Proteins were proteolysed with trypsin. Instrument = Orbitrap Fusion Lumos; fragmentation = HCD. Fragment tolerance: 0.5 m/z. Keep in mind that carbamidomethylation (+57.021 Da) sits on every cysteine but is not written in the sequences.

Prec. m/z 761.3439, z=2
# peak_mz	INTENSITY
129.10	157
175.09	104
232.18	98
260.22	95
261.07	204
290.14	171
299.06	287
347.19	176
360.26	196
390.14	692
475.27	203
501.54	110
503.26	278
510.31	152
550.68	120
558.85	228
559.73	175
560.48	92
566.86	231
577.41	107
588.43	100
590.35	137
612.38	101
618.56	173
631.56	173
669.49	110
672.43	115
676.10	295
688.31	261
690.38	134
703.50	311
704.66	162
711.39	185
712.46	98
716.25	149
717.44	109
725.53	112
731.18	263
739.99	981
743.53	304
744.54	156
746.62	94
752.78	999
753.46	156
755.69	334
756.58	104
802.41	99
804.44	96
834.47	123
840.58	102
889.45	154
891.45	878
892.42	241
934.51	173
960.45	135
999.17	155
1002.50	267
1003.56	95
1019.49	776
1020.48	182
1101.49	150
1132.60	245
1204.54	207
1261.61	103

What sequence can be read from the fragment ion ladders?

Precursor m/z 761.3439 at 2+ works out to 1520.673 Da neutral mass.

For the y series, read from the C-terminus and start from water plus a proton (19.018):
y1 175.09: +156.07 = R
y2 232.18: +57.09 = G
y3 360.26: +128.08 = K/Q
y4 475.27: +115.01 = D
y5 590.35: +115.08 = D
y6 703.50: +113.15 = L/I
y7 834.47: +130.97 = M
y8 891.45: +56.98 = G
y9 1019.49: +128.04 = K/Q
y10 1132.60: +113.11 = L/I
y11 1261.61: +129.01 = E
Interval from the last y ion to the full peptide (MH+): 260.07 = a gap that may be E + M, or F + L/I, or L/I + M(+15.99), or P + Y (this step gives no order)

b ladder, starting at 1.007 for a proton, read from the N-terminus:
b2 261.07: +260.06 = a gap that may be E + M, or F + L/I, or L/I + M(+15.99), or P + Y (this step gives no order)
b3 390.14: +129.07 = E
b4 503.26: +113.12 = L/I
b6 688.31: +185.05 = a gap that may be A + N, or G + K/Q (this step gives no order)

Putting the steps together: [gap 260.06]EL(K/Q)GMLDD(K/Q)GR. This is not a full sequence. I and L are not distinguished.

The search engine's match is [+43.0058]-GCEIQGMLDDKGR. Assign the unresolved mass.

- [+43.0058]-GC[+57.0215]: calculated 260.058, observed 260.06
The whole peptide comes to 1520.671 Da, against 1520.673 measured.

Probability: 90%
Fragment matches:
175.09  y1
232.18  y2
261.07  b2
360.26  y3
390.14  b3
475.27  y4
503.26  b4
510.31  y9++
566.86  y10++
590.35  y5
631.56  y11++
688.31  b6
703.50  y6
704.66  y6 isotope
711.39  y12++
752.78  precursor-H2O++
834.47  y7
891.45  y8
892.42  y8 isotope
1002.50  y9-NH3
1003.56  y9-NH3 isotope
1019.49  y9
1020.48  y9 isotope
1132.60  y10
1261.61  y11